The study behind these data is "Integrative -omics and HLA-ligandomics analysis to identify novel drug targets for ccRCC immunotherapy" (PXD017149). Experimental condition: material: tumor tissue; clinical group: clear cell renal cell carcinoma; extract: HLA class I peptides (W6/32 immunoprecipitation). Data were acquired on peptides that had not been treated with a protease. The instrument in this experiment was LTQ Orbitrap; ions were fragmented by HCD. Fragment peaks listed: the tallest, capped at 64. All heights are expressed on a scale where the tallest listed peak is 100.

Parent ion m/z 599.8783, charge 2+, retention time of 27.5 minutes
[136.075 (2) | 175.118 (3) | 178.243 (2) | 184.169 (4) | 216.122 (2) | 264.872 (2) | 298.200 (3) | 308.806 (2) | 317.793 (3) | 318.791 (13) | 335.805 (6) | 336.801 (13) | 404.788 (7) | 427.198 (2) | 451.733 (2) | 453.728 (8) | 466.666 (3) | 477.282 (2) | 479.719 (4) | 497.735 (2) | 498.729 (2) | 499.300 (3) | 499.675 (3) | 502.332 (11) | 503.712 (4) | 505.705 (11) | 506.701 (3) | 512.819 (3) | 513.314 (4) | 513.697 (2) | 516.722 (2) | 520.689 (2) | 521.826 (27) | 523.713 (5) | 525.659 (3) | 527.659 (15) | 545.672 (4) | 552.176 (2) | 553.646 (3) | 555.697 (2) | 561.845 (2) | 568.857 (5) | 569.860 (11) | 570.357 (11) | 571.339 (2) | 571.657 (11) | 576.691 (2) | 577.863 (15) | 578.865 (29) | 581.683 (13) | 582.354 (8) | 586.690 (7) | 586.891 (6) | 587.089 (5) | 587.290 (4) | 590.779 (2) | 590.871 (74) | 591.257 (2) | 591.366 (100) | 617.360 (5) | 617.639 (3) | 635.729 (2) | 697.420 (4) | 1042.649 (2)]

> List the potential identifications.
RRLRDLLTR
Confidence: 85%

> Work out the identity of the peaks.
mz,ion
175.118,y1
502.332,y4
617.360,y5
1042.649,y8
521.826,y8 2+
697.420,b5
512.819,b8 2+
513.314,y8-NH3 2+
590.871,precursor-H2O 2+
591.366,precursor-NH3 2+

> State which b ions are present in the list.
b5 and b8.

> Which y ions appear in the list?
y1, y4, y5 and y8.